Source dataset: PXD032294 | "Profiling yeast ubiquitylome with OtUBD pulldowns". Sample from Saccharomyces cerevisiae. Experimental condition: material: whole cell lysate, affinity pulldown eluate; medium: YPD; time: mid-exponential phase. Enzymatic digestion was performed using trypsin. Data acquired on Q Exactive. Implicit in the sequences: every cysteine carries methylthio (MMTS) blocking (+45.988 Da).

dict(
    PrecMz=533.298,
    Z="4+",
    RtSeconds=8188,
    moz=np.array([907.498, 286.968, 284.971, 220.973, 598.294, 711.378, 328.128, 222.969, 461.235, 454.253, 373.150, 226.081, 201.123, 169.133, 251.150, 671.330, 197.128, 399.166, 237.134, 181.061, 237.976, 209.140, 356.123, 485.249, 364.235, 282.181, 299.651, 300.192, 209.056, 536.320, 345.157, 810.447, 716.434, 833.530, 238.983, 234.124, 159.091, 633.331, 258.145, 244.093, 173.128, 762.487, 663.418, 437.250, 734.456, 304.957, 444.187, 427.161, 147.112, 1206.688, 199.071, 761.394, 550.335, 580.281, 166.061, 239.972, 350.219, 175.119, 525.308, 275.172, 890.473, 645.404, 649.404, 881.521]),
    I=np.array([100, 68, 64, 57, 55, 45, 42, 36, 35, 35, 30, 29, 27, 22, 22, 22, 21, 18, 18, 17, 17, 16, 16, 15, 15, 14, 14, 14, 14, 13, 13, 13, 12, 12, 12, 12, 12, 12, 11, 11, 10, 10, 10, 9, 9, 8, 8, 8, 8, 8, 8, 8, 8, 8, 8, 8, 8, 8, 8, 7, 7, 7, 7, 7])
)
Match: ENFALIHVSLVPVIHGEQK [confident]
Modified residues: none | Calculated monoisotopic mass: 2129.1633 Da | Share of listed intensity explained: 40% | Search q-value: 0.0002 | Neutral mass: 2129.163 Da
Fragment ions:
147.112 y1+ +K
275.172 y2+ +Q
461.235 y4+ +GE
598.294 y5+ +H
299.651 y5++
711.378 y6+ +I
810.447 y7+ +V
907.498 y8+ +P
454.253 y8++
1206.688 y11+ +SLV
244.093 b2+ +EN
258.145 y2-NH3+
580.281 y5-H2O+
890.473 y8-NH3+
226.081 b2-H2O+
373.150 b3-H2O+
444.187 b4-H2O+
282.181 int(VSL-H2O)
300.192 int(VSL)
350.219 int(IHV)
364.235 int(LIH)
437.250 int(IHVS)